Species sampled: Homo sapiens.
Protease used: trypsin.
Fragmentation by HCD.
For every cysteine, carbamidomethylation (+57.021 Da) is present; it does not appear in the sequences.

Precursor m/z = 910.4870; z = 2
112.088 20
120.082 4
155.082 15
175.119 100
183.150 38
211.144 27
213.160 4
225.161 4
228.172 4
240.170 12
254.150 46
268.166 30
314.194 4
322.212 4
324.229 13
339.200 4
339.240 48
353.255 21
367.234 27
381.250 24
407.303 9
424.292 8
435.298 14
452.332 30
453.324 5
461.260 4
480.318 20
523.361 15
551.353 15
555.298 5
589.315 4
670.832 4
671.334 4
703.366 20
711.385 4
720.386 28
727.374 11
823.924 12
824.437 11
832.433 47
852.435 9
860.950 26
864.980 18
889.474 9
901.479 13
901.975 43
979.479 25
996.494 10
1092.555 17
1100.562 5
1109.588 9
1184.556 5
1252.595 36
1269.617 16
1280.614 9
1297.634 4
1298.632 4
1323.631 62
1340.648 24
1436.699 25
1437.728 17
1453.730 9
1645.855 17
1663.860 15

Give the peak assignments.
y1+ at 175.12, y10-NH3+ at 1323.63, a4+ at 339.24, y13++ at 832.43, b3+ at 254.15, parent-NH3++ at 901.98, internal-PL-CO at 183.15, y9-NH3+ at 1252.60, internal-GPL at 268.17, y5+ at 720.39, internal-PL at 211.14, b4+ at 367.23, y14++ at 860.95, y7-NH3+ at 979.48, y11-NH3+ at 1436.70, internal-GPLL at 381.25, y10+ at 1340.65, b5+ at 480.32, R-NH3 immonium at 112.09, y5-NH3+ at 703.37, b14+ at 1645.86, y8-NH3+ at 1092.56, y9+ at 1269.62, b6+ at 551.35, internal-GP at 155.08, y13+ at 1663.86, a6+ at 523.36, parent-H2O++ at 901.48, internal-PLL at 324.23, y13-NH3++ at 823.92, y11++ at 727.37, y7+ at 996.49, y14-NH3++ at 852.44, y11+ at 1453.73, y8+ at 1109.59, b10+ at 1100.56, y8++ at 555.30, y10++ isotope at 671.33, y2-NH3+ at 314.19, b7+ at 711.39, y10++ at 670.83, y3-NH3+ at 461.26, F immonium at 120.08, y4-NH3+ at 589.32

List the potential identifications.
VGPLLACLFENQFRR - very strong, 99%